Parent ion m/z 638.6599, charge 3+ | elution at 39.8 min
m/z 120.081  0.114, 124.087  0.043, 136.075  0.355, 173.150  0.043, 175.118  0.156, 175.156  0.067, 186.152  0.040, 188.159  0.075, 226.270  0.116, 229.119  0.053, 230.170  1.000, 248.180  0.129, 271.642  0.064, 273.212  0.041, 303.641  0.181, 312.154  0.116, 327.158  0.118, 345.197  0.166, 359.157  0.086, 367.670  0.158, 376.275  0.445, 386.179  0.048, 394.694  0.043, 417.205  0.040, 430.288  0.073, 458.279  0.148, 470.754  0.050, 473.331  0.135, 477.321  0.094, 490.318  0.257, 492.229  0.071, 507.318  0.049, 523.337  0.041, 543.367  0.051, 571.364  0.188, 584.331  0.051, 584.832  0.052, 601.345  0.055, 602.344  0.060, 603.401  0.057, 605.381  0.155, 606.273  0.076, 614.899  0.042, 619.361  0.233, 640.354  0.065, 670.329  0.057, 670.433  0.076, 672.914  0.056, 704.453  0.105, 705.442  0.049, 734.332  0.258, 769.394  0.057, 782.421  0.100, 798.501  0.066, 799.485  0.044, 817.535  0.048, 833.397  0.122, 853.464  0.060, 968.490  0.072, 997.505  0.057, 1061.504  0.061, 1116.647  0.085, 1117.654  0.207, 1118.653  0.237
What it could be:
* (+229.16)-DM(+15.99)NQVLDAYENK(+229.16) (0.99)
Monoisotopic mass: 1912.9606 Da; Precursor error: -1.4 ppm; Matched intensity: 44%; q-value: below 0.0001; Source protein: Tryptophan--tRNA ligase, cytoplasmic (WARS1, P23381); Residues: 142-153; Organism: Homo sapiens; Measured neutral mass: 1912.958 Da
What each peak is: 136.075 = immonium Y | 230.170 = intact tag | 345.197 = b1 | 376.275 = y1 | 490.318 = y2 | 492.229 = b2 | 601.345 = y3-H2O | 606.273 = b3 | 619.361 = y3 | 734.332 = b4 | 782.421 = y4 | 833.397 = b5 | 853.464 = y5 | 968.490 = y6 | 1061.504 = b7

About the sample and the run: The sample under study is from Homo sapiens. The sample: strain: SaOS-2; material: osteosarcoma cells; tmt mix: MST4 overexpression and empty vector control, three replicates each. Digest: trypsin. Fragment spectra were generated by HCD and measured on Orbitrap Fusion.